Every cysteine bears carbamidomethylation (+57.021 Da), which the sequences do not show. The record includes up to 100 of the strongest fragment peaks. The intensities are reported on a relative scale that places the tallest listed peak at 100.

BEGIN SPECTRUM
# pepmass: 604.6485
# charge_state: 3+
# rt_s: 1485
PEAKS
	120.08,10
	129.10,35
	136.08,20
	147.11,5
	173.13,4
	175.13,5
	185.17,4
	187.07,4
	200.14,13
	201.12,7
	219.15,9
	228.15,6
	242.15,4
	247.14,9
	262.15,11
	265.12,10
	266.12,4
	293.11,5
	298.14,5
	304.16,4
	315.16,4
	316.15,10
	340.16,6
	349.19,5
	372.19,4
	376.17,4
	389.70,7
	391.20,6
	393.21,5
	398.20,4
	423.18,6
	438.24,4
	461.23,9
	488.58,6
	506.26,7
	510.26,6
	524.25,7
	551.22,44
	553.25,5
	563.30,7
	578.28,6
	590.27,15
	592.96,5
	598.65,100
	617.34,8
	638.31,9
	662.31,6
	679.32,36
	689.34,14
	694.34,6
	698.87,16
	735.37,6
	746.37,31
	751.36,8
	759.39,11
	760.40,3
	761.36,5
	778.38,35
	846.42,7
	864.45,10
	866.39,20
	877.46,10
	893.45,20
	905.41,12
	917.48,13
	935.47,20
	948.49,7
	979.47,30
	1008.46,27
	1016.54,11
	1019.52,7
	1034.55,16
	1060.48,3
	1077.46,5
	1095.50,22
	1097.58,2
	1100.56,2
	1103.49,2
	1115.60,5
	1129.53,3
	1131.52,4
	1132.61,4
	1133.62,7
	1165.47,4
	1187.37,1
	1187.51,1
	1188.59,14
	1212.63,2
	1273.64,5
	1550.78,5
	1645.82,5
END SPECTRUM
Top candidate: EGTKYTLAAVVKCESR
Reliability: 99%
Molecular formula: C77H130N22O26S | Theoretical neutral mass: 1810.9247 Da | Error: -0.6 ppm | Matched intensity: 47% | Cleavages seen: 12 of 15 | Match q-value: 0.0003 | From protein: Cysteine proteinase inhibitor 1 (E5676_scaffold202G002010, A0A5A7SH83) | Residues: 34-49 | Residues the ladder does not order: E1-G2, T3-K4, S15-R16
Fragment ions: precursor-H2O 3+ at 598.65, y4 at 551.22, y5 at 679.32, y6 at 778.38, b9 at 935.47, immonium Y at 136.08, y12 2+ at 698.87, b10 at 1034.55, b9-H2O at 917.48, b10-H2O at 1016.54, y2 at 262.15, b8 at 864.45, internal YT at 265.12, y7 at 877.46, y11 2+ at 617.34, b11 at 1133.62, b8-H2O at 846.42, y9 at 1019.52, y6 2+ at 389.70, y8 at 948.49, y5 2+ at 340.16, b6-H2O at 662.31, y9 2+ at 510.26, y3 at 391.20, b14 at 1550.78, y6-NH3 at 761.36, b11-H2O at 1115.60, internal AAV at 242.15, b2 at 187.07, b4-H2O at 398.20, y10 at 1132.61

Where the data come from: The sample comes from Cucumis melo var. momordica. Sample details: material: phloem sap extracellular vesicles. Protease: trypsin. Instrument used: TripleTOF 5600.